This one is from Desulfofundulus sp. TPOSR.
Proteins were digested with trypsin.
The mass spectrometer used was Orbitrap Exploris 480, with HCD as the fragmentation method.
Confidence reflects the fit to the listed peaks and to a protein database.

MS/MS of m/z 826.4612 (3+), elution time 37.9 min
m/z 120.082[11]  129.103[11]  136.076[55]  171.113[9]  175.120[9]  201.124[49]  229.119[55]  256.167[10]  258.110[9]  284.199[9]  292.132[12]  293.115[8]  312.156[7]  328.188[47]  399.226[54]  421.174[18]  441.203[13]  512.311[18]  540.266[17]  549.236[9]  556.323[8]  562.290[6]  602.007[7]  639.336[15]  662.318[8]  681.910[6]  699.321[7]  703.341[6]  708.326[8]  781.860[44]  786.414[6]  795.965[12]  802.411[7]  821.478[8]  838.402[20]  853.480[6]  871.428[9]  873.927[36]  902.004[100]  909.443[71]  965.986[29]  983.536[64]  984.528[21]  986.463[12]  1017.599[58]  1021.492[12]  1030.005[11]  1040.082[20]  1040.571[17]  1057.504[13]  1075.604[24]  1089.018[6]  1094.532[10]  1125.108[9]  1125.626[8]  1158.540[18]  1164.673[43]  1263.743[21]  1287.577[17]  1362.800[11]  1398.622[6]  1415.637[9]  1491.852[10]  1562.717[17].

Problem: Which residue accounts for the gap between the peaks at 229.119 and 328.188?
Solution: Here the gap is 99.069, a match for valine (V) with its residue mass of 99.068.

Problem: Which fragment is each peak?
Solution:
immonium F	120.082
immonium Y	136.076
internal VA	171.113
y1	175.120
a2	201.124
b2	229.119
internal IVA	284.199
internal PDV	312.156
b3	328.188
b4	399.226
internal PDVE	441.203
b5	512.311
internal PDVEV	540.266
y5	556.323
internal PDVEVV	639.336
y12++	681.910
y14++	795.965
y7	821.478
y15++	853.480
y16++	902.004
y17++	983.536
y9	1017.599
y18++	1040.082
y19++	1075.604
y10	1164.673
y11	1263.743
y12	1362.800
y13	1491.852

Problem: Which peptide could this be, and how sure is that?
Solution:
1. DIVALYPDVEVVFPVHKNPAVR [99%]